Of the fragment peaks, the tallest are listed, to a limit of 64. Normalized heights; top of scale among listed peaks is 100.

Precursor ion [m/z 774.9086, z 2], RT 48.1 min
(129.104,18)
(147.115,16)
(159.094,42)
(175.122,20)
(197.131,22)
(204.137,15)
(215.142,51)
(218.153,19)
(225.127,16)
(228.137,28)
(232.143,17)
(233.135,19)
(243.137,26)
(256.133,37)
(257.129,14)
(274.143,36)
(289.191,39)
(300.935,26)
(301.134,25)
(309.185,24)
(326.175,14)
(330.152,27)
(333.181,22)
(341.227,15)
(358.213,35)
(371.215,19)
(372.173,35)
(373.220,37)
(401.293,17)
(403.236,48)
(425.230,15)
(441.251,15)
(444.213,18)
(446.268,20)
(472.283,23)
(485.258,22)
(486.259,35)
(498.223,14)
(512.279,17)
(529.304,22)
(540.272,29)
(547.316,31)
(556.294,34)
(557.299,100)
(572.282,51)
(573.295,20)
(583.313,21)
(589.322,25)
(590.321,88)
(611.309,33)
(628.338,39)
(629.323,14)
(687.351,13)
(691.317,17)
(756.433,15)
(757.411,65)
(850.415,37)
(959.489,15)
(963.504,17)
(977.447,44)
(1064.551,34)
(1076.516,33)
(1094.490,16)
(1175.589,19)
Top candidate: EIELTLYNNTPNK (prob. 99%)
Modified residues: none | Elemental formula: C68H109N17O24 | Explained intensity: 18% | Backbone bonds with an ion: 8 of 12 | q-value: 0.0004
Labelled peaks: 215.14 -> a2 | 850.42 -> y7 | 358.21 -> y3 | 1064.55 -> y9 | 243.14 -> b2 | 589.32 -> y10^2 | 129.10 -> y1-H2O | 963.50 -> y8 | 225.13 -> b2-H2O | 147.12 -> y1 | 959.49 -> b8-NH3 | 441.25 -> y4-H2O | 687.35 -> y6
Apparently also in the isolation window: SSVVVVGTQWGDEGK/2 at m/z 774.40, with 204.14 -> y2 | 274.14 -> b3 | 333.18 -> y3 | 472.28 -> b5 | 691.32 -> y6 | 977.45 -> y9 | 1076.52 -> y10 | 1175.59 -> y11

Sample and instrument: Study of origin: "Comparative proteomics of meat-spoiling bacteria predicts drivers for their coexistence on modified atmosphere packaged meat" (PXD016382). Experimental condition: material: bacterial cells; medium: meat simulation medium; time: exponential growth phase. Digestion of the proteins employed trypsin. Which instrument and fragmentation? Q Exactive HF-X and HCD.